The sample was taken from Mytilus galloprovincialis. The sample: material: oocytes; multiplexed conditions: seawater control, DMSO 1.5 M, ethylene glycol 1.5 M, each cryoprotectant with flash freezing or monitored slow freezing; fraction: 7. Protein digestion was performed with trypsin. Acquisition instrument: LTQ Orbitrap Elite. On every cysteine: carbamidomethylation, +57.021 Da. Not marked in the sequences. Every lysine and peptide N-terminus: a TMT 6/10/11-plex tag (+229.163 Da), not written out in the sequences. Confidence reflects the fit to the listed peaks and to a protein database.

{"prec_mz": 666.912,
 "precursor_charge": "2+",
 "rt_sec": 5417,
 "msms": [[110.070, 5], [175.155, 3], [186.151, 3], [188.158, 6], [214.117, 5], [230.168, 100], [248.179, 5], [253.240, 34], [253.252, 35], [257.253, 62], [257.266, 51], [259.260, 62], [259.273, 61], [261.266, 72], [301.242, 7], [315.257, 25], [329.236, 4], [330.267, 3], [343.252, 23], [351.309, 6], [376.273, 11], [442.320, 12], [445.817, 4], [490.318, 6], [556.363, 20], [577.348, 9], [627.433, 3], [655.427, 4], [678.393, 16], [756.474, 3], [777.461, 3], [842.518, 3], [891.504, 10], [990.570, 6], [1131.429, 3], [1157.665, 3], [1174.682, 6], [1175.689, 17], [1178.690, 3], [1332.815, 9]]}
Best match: IVNVTSNK
Probability: 50%
Other contenders: LVNVTSNK 50%
Precursor neutral mass: 1331.809 Da
Assignments under the best match: tag ion (230.168) | a1 (315.257) | b1 (343.252) | y1 (376.273) | b2 (442.320) | y2 (490.318) | b3 (556.363) | y3 (577.348) | a4 (627.433) | b4 (655.427) | y4 (678.393) | b5 (756.474) | y5 (777.461) | y6 (891.504) | y7 (990.570) | parent (1332.815)